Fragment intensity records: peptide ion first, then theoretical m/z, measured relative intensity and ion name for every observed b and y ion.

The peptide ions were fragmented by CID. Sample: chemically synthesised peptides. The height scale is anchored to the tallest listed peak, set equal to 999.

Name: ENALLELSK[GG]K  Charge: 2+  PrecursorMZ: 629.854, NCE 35
```
(244.093,50) [b(2)]
(315.130,160) [b(3)]
(389.251,170) [y(2)]
(428.214,130) [b(4)]
(472.792,50) [y(7)++]
(476.283,569) [y(3)]
(508.311,70) [y(8)++]
(541.298,140) [b(5)]
(556.801,20) [b(9)++]
(565.332,60) [y(9)++]
(589.367,619) [y(4)]
(670.341,90) [b(6)]
(718.409,999) [y(5)]
(783.425,70) [b(7)]
(831.493,889) [y(6)]
(870.457,30) [b(8)]
(944.578,230) [y(7)]
(1015.615,150) [y(8)]
(1112.595,70) [b(9)]
```

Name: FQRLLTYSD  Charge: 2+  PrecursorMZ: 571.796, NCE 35
```
(221.077,350) [y(2)]
(276.134,70) [b(2)]
(380.229,20) [b(6)++]
(384.140,290) [y(3)]
(432.235,180) [b(3)]
(461.761,150) [b(7)++]
(485.188,430) [y(4)]
(498.261,40) [y(8)++]
(505.277,529) [b(8)++]
(545.319,250) [b(4)]
(598.272,80) [y(5)]
(658.404,999) [b(5)]
(711.356,100) [y(6)]
(759.451,649) [b(6)]
(867.457,200) [y(7)]
(922.515,899) [b(7)]
(995.516,10) [y(8)]
(1009.547,30) [b(8)]
```

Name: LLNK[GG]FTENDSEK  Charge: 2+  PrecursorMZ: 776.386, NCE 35
```
(227.175,10) [b(2)]
(276.155,20) [y(2)]
(341.218,50) [b(3)]
(363.187,140) [y(3)]
(478.214,100) [y(4)]
(480.761,30) [b(7)++]
(583.356,250) [b(4)]
(592.257,230) [y(5)]
(606.281,150) [y(9)++]
(663.302,999) [y(10)++]
(703.333,40) [b(11)++]
(719.844,400) [y(11)++]
(721.300,270) [y(6)]
(730.425,300) [b(5)]
(822.348,719) [y(7)]
(831.472,120) [b(6)]
(960.515,120) [b(7)]
(969.416,909) [y(8)]
(1074.558,50) [b(8)]
(1189.585,90) [b(9)]
(1211.554,180) [y(9)]
(1276.617,20) [b(10)]
(1325.597,140) [y(10)]
(1405.659,80) [b(11)]
```

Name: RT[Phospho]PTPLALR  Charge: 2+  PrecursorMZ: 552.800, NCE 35
```
(175.119,30) [y(1)]
(338.122,799) [b(2)]
(359.240,20) [y(3)]
(472.324,30) [y(4)]
(536.223,20) [b(4)]
(569.377,80) [y(5)]
(746.360,10) [b(6)]
(767.477,999) [y(7)]
(817.397,10) [b(7)]
(930.481,50) [b(8)]
```

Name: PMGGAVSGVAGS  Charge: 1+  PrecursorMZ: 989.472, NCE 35
```
(343.143,30) [b(4)]
(414.181,190) [b(5)]
(477.230,40) [y(6)]
(513.249,420) [b(6)]
(576.299,60) [y(7)]
(600.281,210) [b(7)]
(647.336,10) [y(8)]
(657.302,270) [b(8)]
(704.357,40) [y(9)]
(756.371,989) [b(9)]
(761.379,100) [y(10)]
(827.408,999) [b(10)]
(884.429,559) [b(11)]
(892.419,20) [y(11)]
```

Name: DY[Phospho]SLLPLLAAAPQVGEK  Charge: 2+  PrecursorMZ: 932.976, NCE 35
```
(333.177,10) [y(3)]
(359.064,40) [b(2)]
(432.245,10) [y(4)]
(446.096,30) [b(3)]
(559.180,70) [b(4)]
(560.304,20) [y(5)]
(653.890,170) [y(13)++]
(657.357,250) [y(6)]
(672.264,200) [b(5)]
(728.394,170) [y(7)]
(799.431,150) [y(8)]
(870.468,220) [y(9)]
(882.401,50) [b(7)]
(983.552,70) [y(10)]
(995.485,120) [b(8)]
(1066.522,90) [b(9)]
(1096.636,10) [y(11)]
(1137.559,110) [b(10)]
(1193.689,999) [y(12)]
(1208.596,140) [b(11)]
(1306.773,70) [y(13)]
(1532.776,20) [b(14)]
```

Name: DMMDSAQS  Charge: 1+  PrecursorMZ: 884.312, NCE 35
```
(378.115,30) [b(3)]
(493.142,40) [b(4)]
(507.205,40) [y(5)]
(580.174,130) [b(5)]
(638.245,60) [y(6)]
(651.211,609) [b(6)]
(769.286,10) [y(7)]
(779.270,999) [b(7)]
```

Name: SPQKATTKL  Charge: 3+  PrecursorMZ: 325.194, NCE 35
```
(132.102,36) [y(1)]
(185.092,182) [b(2)]
(221.126,18) [b(4)++]
(231.650,54) [y(4)++]
(256.645,109) [b(5)++]
(260.197,36) [y(2)]
(267.168,54) [y(5)++]
(307.169,599) [b(6)++]
(313.151,818) [b(3)]
(331.216,36) [y(6)++]
(361.245,127) [y(3)]
(395.245,509) [y(7)++]
(421.740,291) [b(8)++]
(441.246,54) [b(4)]
(443.771,999) [y(8)++]
(462.292,200) [y(4)]
(533.329,36) [y(5)]
```

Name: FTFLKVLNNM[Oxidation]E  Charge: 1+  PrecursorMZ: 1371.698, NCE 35
```
(396.192,20) [b(3)]
(509.276,130) [b(4)]
(523.182,20) [y(4)]
(636.266,40) [y(5)]
(637.371,150) [b(5)]
(735.334,140) [y(6)]
(736.439,999) [b(6)]
(849.523,719) [b(7)]
(863.429,210) [y(7)]
(963.566,440) [b(8)]
(976.513,160) [y(8)]
(1077.609,350) [b(9)]
(1123.582,150) [y(9)]
(1224.629,240) [y(10)]
```

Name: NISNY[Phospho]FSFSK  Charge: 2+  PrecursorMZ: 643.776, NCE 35
```
(228.134,110) [b(2)]
(234.145,10) [y(2)]
(315.166,10) [b(3)]
(381.213,20) [y(3)]
(468.245,30) [y(4)]
(530.213,300) [y(8)++]
(586.755,80) [y(9)++]
(615.314,220) [y(5)]
(672.239,40) [b(5)]
(819.307,20) [b(6)]
(858.343,50) [y(6)]
(972.386,110) [y(7)]
(1053.408,10) [b(8)]
(1059.418,999) [y(8)]
(1140.440,10) [b(9)]
```

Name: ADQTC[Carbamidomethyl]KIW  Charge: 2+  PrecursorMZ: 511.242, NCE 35
```
(187.071,20) [b(2)]
(205.097,500) [y(1)]
(315.130,30) [b(3)]
(318.181,50) [y(2)]
(354.181,20) [y(5)++]
(409.197,190) [b(7)++]
(416.178,90) [b(4)]
(418.210,260) [y(6)++]
(446.276,50) [y(3)]
(475.724,30) [y(7)++]
(576.208,30) [b(5)]
(606.307,100) [y(4)]
(704.303,90) [b(6)]
(707.354,120) [y(5)]
(817.387,999) [b(7)]
(835.413,30) [y(6)]
```

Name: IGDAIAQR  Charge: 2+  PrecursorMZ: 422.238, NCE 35
```
(171.113,130) [b(2)]
(175.119,60) [y(1)]
(244.153,40) [y(4)++]
(286.140,200) [b(3)]
(303.178,140) [y(2)]
(337.185,30) [y(6)++]
(357.177,400) [b(4)]
(374.215,999) [y(3)]
(470.261,390) [b(5)]
(487.299,509) [y(4)]
(541.298,70) [b(6)]
(558.336,230) [y(5)]
(669.357,50) [b(7)]
(673.363,410) [y(6)]
(730.384,370) [y(7)]
```

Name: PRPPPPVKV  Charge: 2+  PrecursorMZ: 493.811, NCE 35
```
(224.637,30) [b(4)++]
(246.181,180) [y(2)]
(254.161,350) [b(2)]
(273.163,80) [b(5)++]
(318.708,30) [y(6)++]
(321.690,150) [b(6)++]
(351.214,20) [b(3)]
(371.224,60) [b(7)++]
(435.271,579) [b(8)++]
(442.302,20) [y(4)]
(445.285,110) [y(8)++]
(448.267,30) [b(4)]
(539.355,30) [y(5)]
(545.319,30) [b(5)]
(642.372,10) [b(6)]
(733.461,340) [y(7)]
(741.441,999) [b(7)]
(869.536,30) [b(8)]
```